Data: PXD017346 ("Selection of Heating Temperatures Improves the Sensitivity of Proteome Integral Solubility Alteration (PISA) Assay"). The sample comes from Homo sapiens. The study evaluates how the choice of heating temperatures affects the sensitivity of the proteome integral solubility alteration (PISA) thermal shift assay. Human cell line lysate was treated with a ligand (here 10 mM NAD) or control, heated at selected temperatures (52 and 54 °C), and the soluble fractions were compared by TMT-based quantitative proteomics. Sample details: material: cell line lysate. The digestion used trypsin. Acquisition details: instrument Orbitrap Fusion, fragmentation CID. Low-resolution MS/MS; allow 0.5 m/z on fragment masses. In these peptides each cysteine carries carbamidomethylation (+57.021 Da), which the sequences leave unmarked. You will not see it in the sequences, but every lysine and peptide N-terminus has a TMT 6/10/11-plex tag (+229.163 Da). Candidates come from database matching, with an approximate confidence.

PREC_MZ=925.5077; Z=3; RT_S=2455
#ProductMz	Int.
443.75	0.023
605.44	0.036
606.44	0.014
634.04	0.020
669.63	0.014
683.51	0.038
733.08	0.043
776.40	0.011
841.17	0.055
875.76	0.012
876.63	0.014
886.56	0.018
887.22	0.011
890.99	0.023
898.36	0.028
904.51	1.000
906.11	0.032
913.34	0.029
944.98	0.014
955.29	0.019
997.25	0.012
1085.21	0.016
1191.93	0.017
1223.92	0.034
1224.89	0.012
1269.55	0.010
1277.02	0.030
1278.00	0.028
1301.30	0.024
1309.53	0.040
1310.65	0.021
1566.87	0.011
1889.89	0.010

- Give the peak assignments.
  * 443.75 = b4^2
* 605.44 = b7^2
* 683.51 = b9^2
* 733.08 = b10^2
* 841.17 = b12^2
* 890.99 = b13^2
* 1223.92 = y20^2

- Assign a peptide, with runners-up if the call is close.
  1. VLSKPPEGVVSEVEM[Oxidation]LSSQER	0.99

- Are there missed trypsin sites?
  Zero.

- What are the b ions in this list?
  b4, b7, b9, b10, b12 and b13.

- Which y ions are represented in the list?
  y20.